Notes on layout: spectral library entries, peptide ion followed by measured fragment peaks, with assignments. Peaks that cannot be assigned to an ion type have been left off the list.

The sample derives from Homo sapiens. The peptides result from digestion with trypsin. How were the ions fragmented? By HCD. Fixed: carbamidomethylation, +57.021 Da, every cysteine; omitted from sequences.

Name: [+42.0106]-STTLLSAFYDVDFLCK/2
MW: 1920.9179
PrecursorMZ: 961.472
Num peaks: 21
120.08 542 immonium F
129.10 260 y1-H2O
130.09 255 y1-NH3
136.08 412 immonium Y
147.11 386 y1
201.12 199 internal LS
307.14 260 y2
314.14 999 b3-H2O
332.15 548 b3
427.22 869 b4-H2O
445.23 877 b4
558.32 347 b5
567.30 256 y4
627.34 187 b6-H2O
682.33 453 y5
896.42 201 y7
1059.49 269 y8
1206.56 298 y9
1277.59 218 y10
1364.62 470 y11
1477.70 183 y12
Confidence: 0.99

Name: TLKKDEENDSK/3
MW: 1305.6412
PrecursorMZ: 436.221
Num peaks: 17
129.10 999 y1-H2O
130.09 290 y1-NH3
147.11 347 y1
187.14 771 a2
215.14 74 b2
216.13 73 y2-H2O
234.14 495 y2
349.17 58 y3
463.21 102 y4
482.71 62 y8^2
537.76 72 y9-H2O^2
538.25 58 y9-NH3^2
546.76 331 y9^2
721.30 66 y6
836.33 192 y7
946.41 57 y8-H2O
964.42 180 y8
Confidence: 0.99